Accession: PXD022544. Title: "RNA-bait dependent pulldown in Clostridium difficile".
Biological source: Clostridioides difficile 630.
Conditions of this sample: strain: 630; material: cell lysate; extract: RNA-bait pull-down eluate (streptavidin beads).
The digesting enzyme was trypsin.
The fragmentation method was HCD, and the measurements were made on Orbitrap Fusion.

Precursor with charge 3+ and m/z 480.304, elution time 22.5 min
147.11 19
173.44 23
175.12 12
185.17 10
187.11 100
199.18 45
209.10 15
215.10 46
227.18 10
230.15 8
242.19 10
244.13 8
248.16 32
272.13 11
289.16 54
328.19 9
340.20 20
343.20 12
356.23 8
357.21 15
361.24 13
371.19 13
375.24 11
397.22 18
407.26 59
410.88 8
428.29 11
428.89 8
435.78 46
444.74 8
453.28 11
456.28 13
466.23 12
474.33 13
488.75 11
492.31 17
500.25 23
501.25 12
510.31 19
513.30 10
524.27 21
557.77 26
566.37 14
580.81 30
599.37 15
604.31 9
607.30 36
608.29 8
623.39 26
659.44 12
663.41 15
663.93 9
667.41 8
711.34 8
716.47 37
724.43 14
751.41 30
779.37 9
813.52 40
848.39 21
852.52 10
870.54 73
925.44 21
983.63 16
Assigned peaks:
  147.11 y1
  248.16 y2
  361.24 y3
  474.33 y4
  659.44 y6
  716.47 y7
  813.52 y8
  407.26 y8++
  870.54 y9
  435.78 y9++
  983.63 y10
  492.31 y10++
  599.37 y12++
  663.41 y13++
  242.19 b2
  357.21 b3
  456.28 b4
  230.15 y2-H2O
  852.52 y9-H2O
  428.29 a4
  328.19 internal DVI
  340.20 internal PGGK
  343.20 internal KDV
  356.23 internal GGKI
  453.28 internal PGGKI
  566.37 internal PGGKII
Call: IKDVIGPGGKIITK - 0.99
Elemental formula: C66H119N17O18
Theoretical neutral mass: 1437.8919 Da
Explained intensity: 42%
Bonds covered: 12 of 13
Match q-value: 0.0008
Source protein: Polyribonucleotide nucleotidyltransferase (pnp, Q18BI4)
Location: 567-580
Taxon: Clostridioides difficile
Residues whose order the peaks leave open: G9-K10